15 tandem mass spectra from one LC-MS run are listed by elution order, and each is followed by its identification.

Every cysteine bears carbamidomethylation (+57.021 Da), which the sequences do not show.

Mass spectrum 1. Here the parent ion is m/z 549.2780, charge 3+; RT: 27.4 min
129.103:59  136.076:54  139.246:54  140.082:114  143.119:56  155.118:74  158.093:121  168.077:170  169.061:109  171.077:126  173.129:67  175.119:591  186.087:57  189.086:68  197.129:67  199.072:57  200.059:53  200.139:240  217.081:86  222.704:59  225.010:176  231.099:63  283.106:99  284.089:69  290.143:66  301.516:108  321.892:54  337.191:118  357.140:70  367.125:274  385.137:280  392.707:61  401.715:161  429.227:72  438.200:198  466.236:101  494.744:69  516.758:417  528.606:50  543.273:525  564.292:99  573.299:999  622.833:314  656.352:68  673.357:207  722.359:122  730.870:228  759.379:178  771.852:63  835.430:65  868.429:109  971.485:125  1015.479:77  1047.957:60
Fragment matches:
158.09 a2
168.08 b2-H2O
169.06 b2-NH3
175.12 y1
186.09 b2
189.09 internal DT-CO
199.07 internal DT-H2O
217.08 internal DT
231.10 internal TE
283.11 b3-H2O
284.09 b3-NH3
290.14 y2
337.19 y5(2+)
385.14 b4-NH3
392.71 y6-H2O(2+)
401.72 y6(2+)
466.24 y7(2+)
516.76 y8(2+)
543.27 precursor-H2O(3+)
564.29 y9-H2O(2+)
573.30 y9(2+)
622.83 y10(2+)
656.35 y5-NH3
673.36 y11(2+)
722.36 y12-NH3(2+)
730.87 y12(2+)
759.38 y13(2+)
1015.48 y8-NH3
Leading candidate: QGDTVLTEEQVRDR
Assignment confidence: confident, 99%

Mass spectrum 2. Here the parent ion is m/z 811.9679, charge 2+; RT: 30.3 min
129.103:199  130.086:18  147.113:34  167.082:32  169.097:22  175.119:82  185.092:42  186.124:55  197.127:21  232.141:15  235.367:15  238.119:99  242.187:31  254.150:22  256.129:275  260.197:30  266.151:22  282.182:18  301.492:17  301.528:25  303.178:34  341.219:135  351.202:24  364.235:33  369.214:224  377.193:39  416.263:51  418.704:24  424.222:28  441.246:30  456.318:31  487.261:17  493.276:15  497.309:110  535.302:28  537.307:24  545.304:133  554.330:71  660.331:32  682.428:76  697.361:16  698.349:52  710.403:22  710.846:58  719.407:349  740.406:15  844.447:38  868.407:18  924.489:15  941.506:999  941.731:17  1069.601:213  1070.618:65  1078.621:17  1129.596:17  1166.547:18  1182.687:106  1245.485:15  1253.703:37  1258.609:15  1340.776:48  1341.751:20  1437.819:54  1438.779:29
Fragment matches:
167.08 internal PS-H2O
169.10 b2-NH3
175.12 y1
185.09 internal PS
186.12 b2
238.12 internal PSA-H2O
242.19 internal LK
256.13 internal PSA
266.15 b3-NH3
282.18 internal PAI
369.21 internal PSAL
416.26 y4
424.22 b5-NH3
441.25 b5
497.31 internal PSALK
535.30 y10(2+)
537.31 b6-NH3
545.30 y5
554.33 b6
660.33 y6
682.43 b7
710.40 y14-H2O(2+)
719.41 y14(2+)
844.45 y8
924.49 y9-NH3
941.51 y9
1069.60 y10
1078.62 b11
1182.69 y11
1437.82 y14
Leading candidate: GKPSALKPAIDEAVAR
Assignment confidence: confident, 99%

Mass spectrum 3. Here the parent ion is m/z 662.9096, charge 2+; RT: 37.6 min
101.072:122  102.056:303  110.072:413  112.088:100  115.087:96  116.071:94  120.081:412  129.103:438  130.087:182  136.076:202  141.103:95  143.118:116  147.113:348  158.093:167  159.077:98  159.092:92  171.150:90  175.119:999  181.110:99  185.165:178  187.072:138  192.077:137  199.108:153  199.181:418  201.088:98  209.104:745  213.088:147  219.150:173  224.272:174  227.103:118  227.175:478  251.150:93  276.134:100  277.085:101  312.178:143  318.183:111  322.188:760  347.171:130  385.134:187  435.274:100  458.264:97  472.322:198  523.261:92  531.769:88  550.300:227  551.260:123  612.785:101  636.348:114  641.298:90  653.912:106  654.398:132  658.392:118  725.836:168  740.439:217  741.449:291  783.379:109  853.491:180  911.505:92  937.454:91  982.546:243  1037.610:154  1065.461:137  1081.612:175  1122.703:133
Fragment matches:
102.06 imm. E
112.09 imm. R-NH3
158.09 y1-NH3
175.12 y1
199.18 a2
227.18 b2
472.32 y4
654.40 precursor-NH3(2+)
658.39 y6
853.49 b8
911.51 y8-NH3
982.55 y9-NH3
1037.61 b10
1081.61 y10-NH3
Leading candidate: LLVANRGEIAIR
Assignment confidence: fairly confident, 90%

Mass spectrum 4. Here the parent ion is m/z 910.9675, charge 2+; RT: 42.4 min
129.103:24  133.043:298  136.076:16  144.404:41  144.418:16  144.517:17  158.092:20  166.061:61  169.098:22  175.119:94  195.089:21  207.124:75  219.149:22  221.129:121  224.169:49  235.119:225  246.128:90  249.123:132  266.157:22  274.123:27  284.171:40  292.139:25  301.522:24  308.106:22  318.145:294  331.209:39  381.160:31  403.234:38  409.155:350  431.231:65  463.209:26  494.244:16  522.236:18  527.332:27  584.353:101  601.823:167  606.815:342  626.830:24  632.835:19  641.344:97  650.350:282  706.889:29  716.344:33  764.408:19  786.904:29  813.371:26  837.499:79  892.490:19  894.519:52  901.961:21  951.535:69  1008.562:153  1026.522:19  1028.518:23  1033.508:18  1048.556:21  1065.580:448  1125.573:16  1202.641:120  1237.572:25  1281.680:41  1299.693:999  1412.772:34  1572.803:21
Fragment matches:
133.04 imm. C(cam)
158.09 y1-NH3
175.12 y1
195.09 internal HG
207.12 internal PH-CO
221.13 a2
235.12 internal PH
246.13 internal CI-CO
249.12 b2
274.12 internal CI
292.14 internal PHG
308.11 internal FC
331.21 y3
381.16 a3
409.16 b3
494.24 a4
522.24 b4
527.33 y5
584.35 y6
601.82 y14(2+)
650.35 y15(2+)
706.89 y16(2+)
786.90 y17(2+)
813.37 b7
837.50 y9
894.52 y10
901.96 precursor-H2O(2+)
951.54 y11
1008.56 y12
1048.56 y13-NH3
1065.58 y13
1202.64 y14
1237.57 b13
1299.69 y15
1412.77 y16
1572.80 y17
Leading candidate: TFCIPHGGGGPGVGPVGVR
Assignment confidence: confident, 99%

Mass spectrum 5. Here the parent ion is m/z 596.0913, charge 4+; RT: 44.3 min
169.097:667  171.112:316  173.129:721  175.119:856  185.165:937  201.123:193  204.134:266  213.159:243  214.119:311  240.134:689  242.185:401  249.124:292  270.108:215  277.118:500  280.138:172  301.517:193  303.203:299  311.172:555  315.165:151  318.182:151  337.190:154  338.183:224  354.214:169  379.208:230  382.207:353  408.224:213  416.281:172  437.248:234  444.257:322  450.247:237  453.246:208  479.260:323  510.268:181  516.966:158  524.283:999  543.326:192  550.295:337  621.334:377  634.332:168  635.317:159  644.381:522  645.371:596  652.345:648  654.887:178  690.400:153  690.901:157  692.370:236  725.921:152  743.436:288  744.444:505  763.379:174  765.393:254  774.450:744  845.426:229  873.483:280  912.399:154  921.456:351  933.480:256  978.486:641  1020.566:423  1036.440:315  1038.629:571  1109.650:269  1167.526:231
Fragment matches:
175.12 y1
214.12 b3
240.13 internal AAP
311.17 b4
354.21 a5
382.21 b5
408.22 internal PAPAA
453.25 internal PAAAAA
479.26 b6
510.27 internal PAAAQA
550.30 b7
621.33 b8
654.89 y12(2+)
690.40 y13(2+)
690.90 y13(2+) M+1
692.37 b9
725.92 y14(2+)
774.45 y15(2+)
1038.63 y9
1109.65 y10
Leading candidate: AAAPAPAAAAAPAAAQAPKLEVSPLR
Assignment confidence: confident, 99%

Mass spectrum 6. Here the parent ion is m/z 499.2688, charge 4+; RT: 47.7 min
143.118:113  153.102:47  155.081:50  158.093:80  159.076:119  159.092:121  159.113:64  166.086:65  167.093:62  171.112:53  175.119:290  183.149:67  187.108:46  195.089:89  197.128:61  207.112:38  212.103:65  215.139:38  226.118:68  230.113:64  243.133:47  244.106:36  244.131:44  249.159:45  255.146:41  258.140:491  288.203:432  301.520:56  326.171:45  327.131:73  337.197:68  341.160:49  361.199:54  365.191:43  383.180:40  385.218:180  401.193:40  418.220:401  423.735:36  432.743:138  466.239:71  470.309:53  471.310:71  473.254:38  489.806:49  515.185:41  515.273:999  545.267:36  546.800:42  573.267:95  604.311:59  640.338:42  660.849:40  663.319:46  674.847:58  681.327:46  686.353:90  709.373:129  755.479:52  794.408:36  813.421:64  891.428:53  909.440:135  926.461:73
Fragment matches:
143.12 a2
153.10 b2-H2O
155.08 internal PG
158.09 y1-NH3
159.08 internal TG
159.09 imm. W
167.09 internal GH-CO
171.11 b2
175.12 y1
195.09 internal GH
197.13 internal TL-H2O
215.14 internal TL
243.13 internal LE
244.11 internal GW
244.13 internal DK
258.14 y4(2+)
337.20 a4
341.16 internal PGW
361.20 y2
365.19 b4
401.19 y3-NH3
418.22 y3
466.24 b5
515.27 y4
640.34 b13(2+)
663.32 b8-H2O
674.85 b14-H2O(2+)
681.33 b8
794.41 b9
891.43 b10-H2O
909.44 b10
Leading candidate: GLGHTGGTLDKLESIPGWR
Assignment confidence: confident, 99%

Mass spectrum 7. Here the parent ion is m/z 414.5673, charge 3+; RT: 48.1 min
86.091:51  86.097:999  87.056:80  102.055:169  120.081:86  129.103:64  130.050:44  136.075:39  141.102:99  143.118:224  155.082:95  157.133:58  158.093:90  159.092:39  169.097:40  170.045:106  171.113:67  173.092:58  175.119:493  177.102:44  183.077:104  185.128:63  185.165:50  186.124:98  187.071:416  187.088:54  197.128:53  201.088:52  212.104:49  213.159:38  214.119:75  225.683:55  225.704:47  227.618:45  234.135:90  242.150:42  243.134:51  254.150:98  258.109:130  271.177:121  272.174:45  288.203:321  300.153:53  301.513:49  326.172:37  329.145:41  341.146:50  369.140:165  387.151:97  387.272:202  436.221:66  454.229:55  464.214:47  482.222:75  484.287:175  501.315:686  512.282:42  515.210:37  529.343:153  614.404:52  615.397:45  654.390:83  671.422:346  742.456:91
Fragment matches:
86.10 imm. L/I
87.06 imm. N
102.06 a1
143.12 internal GL-CO
157.13 internal IA-CO
158.09 y1-NH3
171.11 internal GL
173.09 a2
175.12 y1
183.08 b2-H2O
185.13 internal IA
185.17 internal VL-CO
186.12 internal NV-CO
187.07 internal GE
201.09 b2
213.16 internal VL
214.12 internal NV
242.15 internal IAG
243.13 internal EI
258.11 b3
271.18 y2-NH3
288.20 y2
369.14 b4-H2O
387.15 b4
387.27 y3
482.22 b5-H2O
484.29 y4-NH3
501.32 y4
614.40 y5
654.39 y6-NH3
671.42 y6
742.46 y7
Leading candidate: EAGEIAGLNVLR
Assignment confidence: confident, 99%

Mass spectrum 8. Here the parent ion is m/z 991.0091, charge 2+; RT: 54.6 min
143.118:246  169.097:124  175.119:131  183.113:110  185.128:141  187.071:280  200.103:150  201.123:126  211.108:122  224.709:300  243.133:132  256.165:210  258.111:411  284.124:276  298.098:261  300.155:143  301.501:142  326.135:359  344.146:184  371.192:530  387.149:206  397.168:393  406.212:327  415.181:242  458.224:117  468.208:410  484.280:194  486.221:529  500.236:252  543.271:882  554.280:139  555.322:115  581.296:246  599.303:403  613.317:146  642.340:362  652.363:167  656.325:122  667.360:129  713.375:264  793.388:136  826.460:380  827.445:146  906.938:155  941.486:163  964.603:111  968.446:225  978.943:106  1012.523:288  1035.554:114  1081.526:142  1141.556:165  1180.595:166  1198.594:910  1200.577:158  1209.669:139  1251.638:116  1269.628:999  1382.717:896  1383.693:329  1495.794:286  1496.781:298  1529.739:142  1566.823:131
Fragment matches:
185.13 internal AL
187.07 internal DA
201.12 a2
211.11 b2-H2O
256.17 internal AAL
258.11 internal DAA
298.10 internal HC
300.16 internal ADL
326.14 b3-H2O
344.15 b3
371.19 internal DAAL
397.17 b4-H2O
406.21 y3
415.18 b4
458.22 a5
468.21 b5-H2O
486.22 b5
543.27 y4
581.30 b6-H2O
599.30 b6
642.34 y5
713.38 y6
826.46 y7
941.49 y8
1012.52 y9
1141.56 y10
1198.59 y11
1269.63 y12
1382.72 y13
1495.79 y14
1566.82 y15
Leading candidate: EVDAALLAGEADLAVHCVK
Assignment confidence: confident, 99%

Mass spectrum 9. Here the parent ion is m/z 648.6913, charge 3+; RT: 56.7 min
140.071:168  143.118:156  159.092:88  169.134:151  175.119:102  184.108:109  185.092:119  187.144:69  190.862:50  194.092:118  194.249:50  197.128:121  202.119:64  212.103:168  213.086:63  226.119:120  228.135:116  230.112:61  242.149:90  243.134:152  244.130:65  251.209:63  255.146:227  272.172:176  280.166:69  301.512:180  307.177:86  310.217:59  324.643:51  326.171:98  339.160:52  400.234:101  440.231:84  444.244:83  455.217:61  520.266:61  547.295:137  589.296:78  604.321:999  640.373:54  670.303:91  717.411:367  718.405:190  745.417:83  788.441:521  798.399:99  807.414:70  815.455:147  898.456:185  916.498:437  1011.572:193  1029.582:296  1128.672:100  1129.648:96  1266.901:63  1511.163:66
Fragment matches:
175.12 y1
202.12 a2
212.10 b2-H2O
213.09 b2-NH3
226.12 internal QP
230.11 b2
242.15 internal LQ
243.13 internal LE
244.13 internal DK
255.15 y2-NH3
272.17 y2
326.17 b3-NH3
400.23 y3
444.24 internal TDKV
455.22 b4-NH3
547.30 y4
604.32 y5
670.30 b6-H2O
717.41 y6
788.44 y7
798.40 b7-H2O
898.46 b8-NH3
916.50 y8
1029.58 y9
Leading candidate: QTLETDKVLQAIGFQPR
Assignment confidence: confident, 99%

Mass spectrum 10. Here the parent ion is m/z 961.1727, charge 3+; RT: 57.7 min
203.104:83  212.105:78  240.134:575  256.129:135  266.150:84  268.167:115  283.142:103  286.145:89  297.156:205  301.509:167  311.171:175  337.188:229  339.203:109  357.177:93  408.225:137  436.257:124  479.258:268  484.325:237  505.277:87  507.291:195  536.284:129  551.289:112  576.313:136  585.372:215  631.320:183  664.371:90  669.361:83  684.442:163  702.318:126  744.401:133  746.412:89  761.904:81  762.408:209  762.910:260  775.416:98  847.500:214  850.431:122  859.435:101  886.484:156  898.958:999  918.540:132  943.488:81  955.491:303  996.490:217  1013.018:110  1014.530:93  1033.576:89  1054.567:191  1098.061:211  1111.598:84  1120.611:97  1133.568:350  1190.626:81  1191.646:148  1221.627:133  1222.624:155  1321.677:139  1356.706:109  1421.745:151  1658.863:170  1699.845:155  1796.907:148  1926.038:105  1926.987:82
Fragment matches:
203.10 b2
256.13 b3-H2O
357.18 internal QEV
436.26 internal LPPQ
631.32 y5
664.37 internal PPQEVL
669.36 b7-H2O
744.40 b8
850.43 y14(2+)
859.44 y7
898.96 y15(2+)
943.49 b18(2+)
955.49 y16(2+)
996.49 y8
1013.02 y17(2+)
1098.06 y19(2+)
1133.57 y20(2+)
1190.63 b22(2+)
1699.85 y14
1796.91 y15
Leading candidate: TTAQTLAGLDLPPQEVLHHLDEQAQR
Assignment confidence: fairly confident, 90%

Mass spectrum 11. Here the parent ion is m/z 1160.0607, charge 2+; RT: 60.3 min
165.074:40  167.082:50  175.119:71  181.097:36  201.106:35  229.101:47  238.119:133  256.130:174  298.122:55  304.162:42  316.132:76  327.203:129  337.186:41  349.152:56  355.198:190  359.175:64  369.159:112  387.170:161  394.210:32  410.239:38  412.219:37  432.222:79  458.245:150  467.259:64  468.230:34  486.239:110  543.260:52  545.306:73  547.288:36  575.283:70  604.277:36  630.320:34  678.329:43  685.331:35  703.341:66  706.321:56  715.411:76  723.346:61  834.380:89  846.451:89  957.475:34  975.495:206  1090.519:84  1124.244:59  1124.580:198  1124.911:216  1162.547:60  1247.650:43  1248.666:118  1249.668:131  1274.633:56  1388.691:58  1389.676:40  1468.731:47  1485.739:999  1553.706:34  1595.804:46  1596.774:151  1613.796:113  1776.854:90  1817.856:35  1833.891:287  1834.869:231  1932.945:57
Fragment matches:
175.12 y1
201.11 a2
229.10 b2
238.12 internal PSA-H2O
256.13 internal PSA
298.12 b3-H2O
304.16 y2
316.13 b3
349.15 internal GYQ
355.20 internal PSAV
359.18 a4
369.16 b4-H2O
387.17 b4
412.22 internal PSAVG
432.22 y3
458.25 a5
468.23 b5-H2O
486.24 b5
543.26 b6
545.31 y4
575.28 internal PSAVGY
678.33 a7
706.32 b7
715.41 y6
834.38 b8
846.45 y7
957.48 y8-H2O
975.50 y8
1090.52 y9
1274.63 y11
1388.69 y12
1485.74 y13
1595.80 y14-H2O
1596.77 y14-NH3
1613.80 y14
1776.85 y15
1833.89 y16
1932.95 y17
Leading candidate: MPSAVGYQPNLADEMGLLQER
Assignment confidence: confident, 99%

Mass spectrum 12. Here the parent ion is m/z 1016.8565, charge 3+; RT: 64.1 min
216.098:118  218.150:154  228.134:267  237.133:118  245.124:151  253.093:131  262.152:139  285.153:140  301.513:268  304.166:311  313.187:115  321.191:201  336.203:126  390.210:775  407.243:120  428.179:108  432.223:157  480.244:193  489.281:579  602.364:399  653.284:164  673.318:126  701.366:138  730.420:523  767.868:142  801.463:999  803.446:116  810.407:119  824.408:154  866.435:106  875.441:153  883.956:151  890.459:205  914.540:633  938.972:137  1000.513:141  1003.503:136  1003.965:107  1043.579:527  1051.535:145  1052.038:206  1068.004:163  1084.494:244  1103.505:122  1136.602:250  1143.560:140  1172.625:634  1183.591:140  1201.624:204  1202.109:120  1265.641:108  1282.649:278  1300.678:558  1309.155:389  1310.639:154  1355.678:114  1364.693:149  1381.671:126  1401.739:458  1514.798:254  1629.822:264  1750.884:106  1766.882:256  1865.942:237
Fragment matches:
216.10 internal QS
228.13 internal VQ
237.13 internal HV
245.12 y2-NH3
253.09 internal HD
262.15 y2
285.15 internal GVQ
304.17 b3
313.19 internal LAQ
336.20 internal HVV
390.21 y4
407.24 internal GIHV
432.22 b4
489.28 y5
602.36 y6
701.37 y13(2+)
730.42 y7
767.87 b14(2+)
801.46 y8
824.41 b15(2+)
866.44 b16-NH3(2+)
875.44 y16-NH3(2+)
883.96 y16(2+)
914.54 y9
938.97 b17(2+)
1003.50 b18(2+)
1043.58 y10
1051.54 y19(2+)
1052.04 y19(2+) M+1
1068.00 b19(2+)
1084.49 b10
1136.60 y21(2+)
1172.63 y11
1183.59 b11
1265.64 y23(2+)
1282.65 b12
1300.68 y12
1309.16 y24(2+)
1364.69 y25-NH3(2+)
1401.74 y13
1514.80 y14
1629.82 y15
1766.88 y16
1865.94 y17
Leading candidate: FGVQSEEGIHVVHDLTQEELAQLVGASR
Assignment confidence: confident, 99%

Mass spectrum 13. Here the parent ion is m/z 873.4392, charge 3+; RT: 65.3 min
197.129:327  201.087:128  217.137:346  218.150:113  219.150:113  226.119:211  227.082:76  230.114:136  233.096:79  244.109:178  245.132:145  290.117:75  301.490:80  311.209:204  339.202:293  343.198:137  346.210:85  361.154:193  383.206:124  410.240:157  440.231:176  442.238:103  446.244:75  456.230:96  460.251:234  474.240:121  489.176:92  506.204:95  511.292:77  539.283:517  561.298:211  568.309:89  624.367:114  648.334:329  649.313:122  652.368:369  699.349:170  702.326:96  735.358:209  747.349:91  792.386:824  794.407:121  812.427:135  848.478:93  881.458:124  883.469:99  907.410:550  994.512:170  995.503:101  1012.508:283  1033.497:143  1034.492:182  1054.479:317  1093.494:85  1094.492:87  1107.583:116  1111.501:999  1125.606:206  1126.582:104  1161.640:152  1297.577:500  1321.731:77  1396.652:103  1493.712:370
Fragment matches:
197.13 internal PV
201.09 internal AE
217.14 a2
218.15 y2
226.12 internal GAP
230.11 internal TGA
233.10 internal MT
244.11 internal WG
245.13 b2
290.12 internal MTG
339.20 internal PAGL
346.21 y3
361.15 internal MTGA
383.21 internal PVW
410.24 internal PAGLA
440.23 internal PVWG
442.24 y4-H2O
446.24 a5
456.23 b5-H2O
460.25 y4
474.24 b5
506.20 internal WGFD
539.28 internal PAGLAE
561.30 y5
648.33 y6
699.35 b8
702.33 internal PVWGFD
735.36 y7
747.35 y14(2+)
792.39 y8
812.43 b9
883.47 b10
907.41 y9
994.51 b11-H2O
1012.51 b11
1054.48 y10
1093.49 y11-H2O
1094.49 y11-H2O M+1
1107.58 b12-H2O
1111.50 y11
1125.61 b12
1297.58 y12
1321.73 b14
1396.65 y13
1493.71 y14
Leading candidate: IMTGAPAGLAELPVWGFDGSSTNQAK
Assignment confidence: confident, 99%

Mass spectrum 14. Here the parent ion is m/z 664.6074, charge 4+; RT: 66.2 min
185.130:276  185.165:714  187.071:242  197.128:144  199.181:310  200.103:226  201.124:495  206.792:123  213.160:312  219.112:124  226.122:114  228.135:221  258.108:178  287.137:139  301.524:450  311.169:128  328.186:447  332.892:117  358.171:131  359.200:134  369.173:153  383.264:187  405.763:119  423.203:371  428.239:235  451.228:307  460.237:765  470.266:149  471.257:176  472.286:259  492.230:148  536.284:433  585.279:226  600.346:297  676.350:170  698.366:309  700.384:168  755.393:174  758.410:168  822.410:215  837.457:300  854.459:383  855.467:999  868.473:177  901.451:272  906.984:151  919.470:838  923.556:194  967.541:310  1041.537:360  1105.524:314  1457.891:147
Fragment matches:
185.13 internal IA
185.17 a2
187.07 internal GE
200.10 internal AQ
201.12 internal SI
213.16 b2
228.14 internal AVG
258.11 internal GEA
287.14 internal AQS
328.19 b3
358.17 internal AAQS
359.20 y3-CH4SO
383.26 internal VGII
423.20 y3
428.24 y8-CH4SO(2+)
451.23 y8-H2O(2+)
460.24 y8(2+)
472.29 y4-CH4SO
536.28 y4
600.35 y5-CH4SO
698.37 b7
758.41 y7-CH4SO
822.41 y7
854.46 b9
855.47 y8-CH4SO
901.45 y8-H2O
919.47 y8
967.54 b10
1041.54 y10-CH4SO
1105.52 y10
Leading candidate: LVDIGEAVGIIAAQSIGEPGTQLTM[Oxidation]R
Assignment confidence: fairly confident, 90%

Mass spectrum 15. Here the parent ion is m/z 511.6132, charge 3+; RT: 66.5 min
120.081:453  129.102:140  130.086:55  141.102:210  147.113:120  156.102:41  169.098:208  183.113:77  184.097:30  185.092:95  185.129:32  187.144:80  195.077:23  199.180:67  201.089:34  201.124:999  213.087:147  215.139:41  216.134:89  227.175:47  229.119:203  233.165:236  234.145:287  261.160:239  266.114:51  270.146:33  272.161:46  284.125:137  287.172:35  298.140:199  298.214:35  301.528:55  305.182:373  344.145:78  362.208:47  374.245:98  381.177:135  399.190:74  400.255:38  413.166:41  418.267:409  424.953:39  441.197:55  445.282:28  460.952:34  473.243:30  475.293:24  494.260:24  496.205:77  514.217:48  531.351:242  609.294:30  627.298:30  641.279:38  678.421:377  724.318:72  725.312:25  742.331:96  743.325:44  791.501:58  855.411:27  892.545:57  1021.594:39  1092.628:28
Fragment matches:
120.08 imm. F
129.10 y1-H2O
130.09 y1-NH3
141.10 internal PA-CO
147.11 y1
169.10 internal PA
185.09 internal DP-CO
185.13 internal IA
187.14 internal TL-CO
199.18 internal II-CO
201.09 internal AE
201.12 a2
213.09 internal DP
215.14 internal TL
216.13 y2-H2O
227.18 internal II
229.12 b2
233.17 internal LF-CO
234.15 y2
261.16 internal LF
272.16 internal IAS
284.13 internal DPA
287.17 y3-H2O
298.14 internal PAE
298.21 internal IIA
305.18 y3
344.15 b3
362.21 internal TLF
374.25 internal LFI
399.19 internal PAET
400.26 y4-H2O
413.17 internal DPAE
418.27 y4
441.20 b4
445.28 internal FIIA
475.29 internal TLFI
531.35 y5
641.28 b6
678.42 y6
724.32 b7-H2O
742.33 b7
791.50 y7
855.41 b8
892.55 y8
1021.59 y9
1092.63 y10
Leading candidate: DLDPAETLFIIASK
Assignment confidence: confident, 99%

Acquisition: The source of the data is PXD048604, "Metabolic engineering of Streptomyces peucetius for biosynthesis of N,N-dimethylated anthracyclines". This sample is of Streptomyces peucetius subsp. caesius origin. The industrial Streptomyces peucetius strain G001 was engineered with aclarubicin and rhodomycin pathway genes and a dnrS deletion to produce N,N-dimethylated anthracyclines. Label-free quantitative proteomics of the engineered strain MAG304, grown in E1 medium and harvested after 2, 3 or 4 days, was used to check whether the P450 DoxA is abundant enough. Enzymatic digestion was performed using trypsin. The mass spectrometer used was Q Exactive HF, with HCD as the fragmentation method.